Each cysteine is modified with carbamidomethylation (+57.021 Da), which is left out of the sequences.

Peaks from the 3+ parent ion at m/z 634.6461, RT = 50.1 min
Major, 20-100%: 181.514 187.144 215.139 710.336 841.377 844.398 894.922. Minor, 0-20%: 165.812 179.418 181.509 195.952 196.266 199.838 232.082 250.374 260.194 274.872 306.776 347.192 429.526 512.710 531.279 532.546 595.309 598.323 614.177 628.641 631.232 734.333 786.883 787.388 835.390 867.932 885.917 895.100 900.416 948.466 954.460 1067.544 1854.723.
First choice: ITDDFDKLLMDTFAEK
Confidence: 99%
Alternatives: none
Mods: none | Error: +1.9 ppm | Bond coverage: 10 of 15 | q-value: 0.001
Peak annotations:
a2 187.144
b2 215.139
y3 347.192
b9++ 531.279
y5 595.309
y10++ 598.323
precursor-H2O+++ 628.641
y6 710.336
y13++ 786.883
y13++ M+1 787.388
b7 835.390
y7 841.377
y14++ 844.398
y15-H2O++ 885.917
y15++ 894.922
b8 948.466
y8 954.460
y9 1067.544

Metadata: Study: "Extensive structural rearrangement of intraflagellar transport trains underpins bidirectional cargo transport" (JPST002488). Organism of origin: Chlamydomonas reinhardtii. Sample details: strain: CC-4422 (dhc1b-3, mt+); genotype: dhc1b-3 temperature-sensitive dynein-2 heavy chain mutant; material: cilia; treatment: 34 °C for 10 hours, in situ DSSO cross-linking; medium: Tris-acetate-phosphate (TAP); extract: DSSO cross-linked peptides, size exclusion chromatography fraction; fraction: SEC A3. Proteolysis was carried out with trypsin. Instrument for these spectra: Orbitrap Eclipse.